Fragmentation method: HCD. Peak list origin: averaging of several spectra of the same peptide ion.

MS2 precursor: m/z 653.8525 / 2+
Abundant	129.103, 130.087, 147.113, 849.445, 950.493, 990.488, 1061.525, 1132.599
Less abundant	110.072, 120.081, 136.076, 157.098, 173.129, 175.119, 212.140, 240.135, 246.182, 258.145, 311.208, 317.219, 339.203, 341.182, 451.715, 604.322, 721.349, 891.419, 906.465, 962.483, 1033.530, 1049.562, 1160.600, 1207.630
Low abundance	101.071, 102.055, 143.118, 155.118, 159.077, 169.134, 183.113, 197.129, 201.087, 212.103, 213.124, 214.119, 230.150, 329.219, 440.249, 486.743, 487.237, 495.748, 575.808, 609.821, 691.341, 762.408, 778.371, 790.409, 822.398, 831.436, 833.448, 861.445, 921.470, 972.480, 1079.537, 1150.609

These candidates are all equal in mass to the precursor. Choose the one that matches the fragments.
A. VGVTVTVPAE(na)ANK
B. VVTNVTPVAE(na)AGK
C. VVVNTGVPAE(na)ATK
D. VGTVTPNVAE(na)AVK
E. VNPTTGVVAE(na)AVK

Answer: D, VGTVTPNVAE(na)AVK. Counting the matched b and y ions gives 8 for A, 4 for B, 4 for C, 15 for D and 9 for E.

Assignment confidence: 0.99
Ion assignments:
129.103  a2
130.087  y1-NH3
147.113  y1
157.098  b2
159.077  internal GT
212.103  internal PN
214.119  internal NV
230.150  a3
240.135  b3-H2O
246.182  y2
258.145  b3
317.219  y3
339.203  b4-H2O
440.249  b5-H2O
575.808  y11 2+
604.322  y12 2+
831.436  y8-H2O
849.445  y8
950.493  y9
962.483  a10
972.480  b10-H2O
990.488  b10
1033.530  a11
1049.562  y10
1061.525  b11
1132.599  y11-H2O
1150.609  y11
1160.600  b12
1207.630  y12